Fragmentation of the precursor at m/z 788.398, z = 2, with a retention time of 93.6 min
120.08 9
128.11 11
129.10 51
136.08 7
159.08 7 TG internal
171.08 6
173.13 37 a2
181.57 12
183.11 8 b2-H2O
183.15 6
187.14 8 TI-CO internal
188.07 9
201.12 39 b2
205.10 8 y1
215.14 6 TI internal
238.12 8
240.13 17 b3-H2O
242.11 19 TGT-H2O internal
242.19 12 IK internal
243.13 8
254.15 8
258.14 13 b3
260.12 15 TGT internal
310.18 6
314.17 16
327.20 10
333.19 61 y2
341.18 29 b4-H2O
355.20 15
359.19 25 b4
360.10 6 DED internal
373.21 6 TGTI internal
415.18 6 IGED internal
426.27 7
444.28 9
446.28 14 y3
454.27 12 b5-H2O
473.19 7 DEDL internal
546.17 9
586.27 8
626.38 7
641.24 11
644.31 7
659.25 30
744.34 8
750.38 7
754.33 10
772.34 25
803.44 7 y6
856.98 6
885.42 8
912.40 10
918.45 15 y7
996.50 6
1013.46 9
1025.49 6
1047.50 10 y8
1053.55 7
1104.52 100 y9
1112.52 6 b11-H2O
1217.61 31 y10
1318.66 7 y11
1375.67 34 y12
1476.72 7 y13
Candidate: VTGTIGEDEDLIKW, probability 99%
Modified residues: none | Chemical formula: C70H110N16O25 | Matched intensity: 61% | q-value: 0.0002 | Neutral mass: 1574.781 Da | Order taken from the database: E9-L11

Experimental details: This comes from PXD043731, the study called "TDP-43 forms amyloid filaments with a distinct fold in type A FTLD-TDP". The sample under study is from Homo sapiens. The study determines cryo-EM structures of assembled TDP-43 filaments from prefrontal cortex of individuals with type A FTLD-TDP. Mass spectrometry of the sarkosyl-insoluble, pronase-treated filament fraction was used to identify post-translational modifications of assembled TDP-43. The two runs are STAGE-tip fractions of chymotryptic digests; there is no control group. Digestion: chymotrypsin. Instrument used: Orbitrap Eclipse. Fragmentation used: HCD.